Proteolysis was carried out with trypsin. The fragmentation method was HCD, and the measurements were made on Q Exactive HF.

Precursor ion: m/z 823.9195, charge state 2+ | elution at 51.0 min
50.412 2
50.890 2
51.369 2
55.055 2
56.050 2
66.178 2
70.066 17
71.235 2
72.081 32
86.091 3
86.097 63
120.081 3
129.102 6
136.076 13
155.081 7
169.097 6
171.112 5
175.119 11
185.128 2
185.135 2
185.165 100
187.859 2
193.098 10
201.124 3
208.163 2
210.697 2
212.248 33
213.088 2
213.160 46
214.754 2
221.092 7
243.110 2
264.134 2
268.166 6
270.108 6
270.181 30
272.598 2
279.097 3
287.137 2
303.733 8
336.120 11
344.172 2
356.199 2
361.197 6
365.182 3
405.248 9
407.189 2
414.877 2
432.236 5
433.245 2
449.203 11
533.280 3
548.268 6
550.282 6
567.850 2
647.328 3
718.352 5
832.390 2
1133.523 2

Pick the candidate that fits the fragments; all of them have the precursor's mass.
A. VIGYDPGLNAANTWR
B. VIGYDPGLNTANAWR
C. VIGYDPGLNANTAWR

Final answer: C, VIGYDPGLNANTAWR.

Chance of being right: 99%
Interpreted peaks: 175.119 = y1 | 361.197 = y2 | 432.236 = y3 | 533.280 = y4 | 647.328 = y5 | 718.352 = y6 | 832.390 = y7 | 550.282 = y10^2+ | 213.160 = b2 | 270.181 = b3 | 433.245 = b4 | 548.268 = b5 | 344.172 = y2-NH3 | 185.165 = a2 | 405.248 = a4 | 155.081 = PG internal | 171.112 = IG internal | 193.098 = GY-CO internal | 213.088 = DP internal | 221.092 = GY internal | 268.166 = PGL internal | 270.108 = DPG internal | 279.097 = YD internal | 287.137 = ANT internal | 336.120 = GYD internal | 449.203 = IGYD internal | 70.066 = immonium P | 72.081 = immonium V | 86.097 = immonium L/I | 136.076 = immonium Y